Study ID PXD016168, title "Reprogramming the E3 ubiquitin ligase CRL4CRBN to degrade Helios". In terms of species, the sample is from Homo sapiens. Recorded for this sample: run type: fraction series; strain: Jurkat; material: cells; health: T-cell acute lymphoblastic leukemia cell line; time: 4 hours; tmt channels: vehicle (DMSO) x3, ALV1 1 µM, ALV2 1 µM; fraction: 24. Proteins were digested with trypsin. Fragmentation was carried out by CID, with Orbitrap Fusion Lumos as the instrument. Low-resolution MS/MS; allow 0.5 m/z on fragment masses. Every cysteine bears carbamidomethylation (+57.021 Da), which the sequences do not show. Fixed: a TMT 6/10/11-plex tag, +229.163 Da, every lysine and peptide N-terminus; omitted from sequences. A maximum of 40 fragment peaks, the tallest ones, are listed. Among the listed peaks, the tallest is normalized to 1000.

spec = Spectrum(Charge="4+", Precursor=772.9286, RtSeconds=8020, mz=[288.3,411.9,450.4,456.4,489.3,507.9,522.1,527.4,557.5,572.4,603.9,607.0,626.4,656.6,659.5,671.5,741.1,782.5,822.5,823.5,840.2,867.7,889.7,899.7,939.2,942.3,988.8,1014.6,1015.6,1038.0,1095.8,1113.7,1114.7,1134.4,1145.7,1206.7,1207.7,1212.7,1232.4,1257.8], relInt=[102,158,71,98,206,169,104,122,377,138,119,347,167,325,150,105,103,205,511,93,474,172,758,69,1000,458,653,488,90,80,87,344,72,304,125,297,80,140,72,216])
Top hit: LLAENEDVVVVDKPSSIPVHPCGR, probability 99%
Modifications: only the fixed ones
Calculated monoisotopic mass: 3087.6793 Da
Error: +2.0 ppm
Intensity explained: 92%
Cleavages seen: 14 of 23
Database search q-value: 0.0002
Neutral mass: 3087.685 Da
Explained peaks:
489.3,y4
626.4,y5
822.5,y7
411.9,y7++
1206.7,y11
603.9,y11++
782.5,y12++
522.1,y12+++
840.2,y13++
889.7,y14++
939.2,y15++
988.8,y16++
659.5,y16+++
1038.0,y17++
1095.8,y18++
456.4,b2
527.4,b3
656.6,b4
899.7,b6
450.4,b6++
1014.6,b7
507.9,b7++
1113.7,b8
557.5,b8++
1212.7,b9
607.0,b9++
942.3,b13++
1134.4,b17++
1232.4,b19++
867.7,b20+++
823.5,y7 isotope
1015.6,b7 isotope
1114.7,b8 isotope
1207.7,y11 isotope